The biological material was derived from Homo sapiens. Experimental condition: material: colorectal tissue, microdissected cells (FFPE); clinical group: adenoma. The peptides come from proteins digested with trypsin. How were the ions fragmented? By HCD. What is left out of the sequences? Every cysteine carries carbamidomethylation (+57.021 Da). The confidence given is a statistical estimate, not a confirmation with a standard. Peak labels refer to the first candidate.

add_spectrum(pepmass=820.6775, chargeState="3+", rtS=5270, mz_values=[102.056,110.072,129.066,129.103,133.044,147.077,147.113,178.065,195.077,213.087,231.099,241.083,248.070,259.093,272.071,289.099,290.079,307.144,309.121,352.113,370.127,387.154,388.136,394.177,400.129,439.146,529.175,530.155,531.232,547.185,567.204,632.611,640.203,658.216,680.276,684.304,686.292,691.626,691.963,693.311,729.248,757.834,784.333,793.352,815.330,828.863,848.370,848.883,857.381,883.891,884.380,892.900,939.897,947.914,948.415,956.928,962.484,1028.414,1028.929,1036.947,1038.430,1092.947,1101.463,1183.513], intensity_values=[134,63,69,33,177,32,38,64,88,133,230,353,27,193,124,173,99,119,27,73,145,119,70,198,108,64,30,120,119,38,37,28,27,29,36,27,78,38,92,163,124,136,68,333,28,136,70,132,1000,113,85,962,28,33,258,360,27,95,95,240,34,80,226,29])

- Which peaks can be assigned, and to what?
  102.056 -> a(1), 110.072 -> imm. H, 129.066 -> internal-AG, 129.103 -> y(1)-H2O, 133.044 -> imm. C(cam), 147.113 -> y(1), 231.099 -> a(2), 241.083 -> b(2)-H2O, 248.070 -> internal-SC, 259.093 -> b(2), 272.071 -> internal-EC-H2O, 289.099 -> internal-CQ, 290.079 -> internal-EC, 307.144 -> y(2), 370.127 -> b(3)-H2O, 388.136 -> b(3), 394.177 -> y(3), 530.155 -> b(4)-H2O, 531.232 -> y(4), 547.185 -> internal-EECQ, 658.216 -> b(5)-H2O, 684.304 -> y(10)-H2O^2+, 693.311 -> y(10)^2+, 729.248 -> b(6)-H2O, 757.834 -> y(11)^2+, 793.352 -> y(12)^2+, 828.863 -> y(13)^2+, 848.370 -> y(14)-H2O^2+, 857.381 -> y(14)^2+, 883.891 -> y(15)-H2O^2+, 884.380 -> y(15)-NH3^2+, 892.900 -> y(15)^2+, 947.914 -> y(16)-H2O^2+, 948.415 -> y(16)-NH3^2+, 956.928 -> y(16)^2+, 1036.947 -> y(17)^2+, 1092.947 -> y(18)-NH3^2+, 1101.463 -> y(18)^2+

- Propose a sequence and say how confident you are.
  {"EEECQAGAAEMREQFYHSCK": "very strong"}

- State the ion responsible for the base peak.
  Identity of m/z 857.381: y(14)^2+ - the last 14 residues (GAAEMREQFYHSCK), charge 2+.

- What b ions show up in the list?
  b2 and b3.

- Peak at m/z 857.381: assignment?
  The ion y(14)^2+ gives the peak at m/z 857.381; it corresponds to the last 14 residues (GAAEMREQFYHSCK), charge 2+.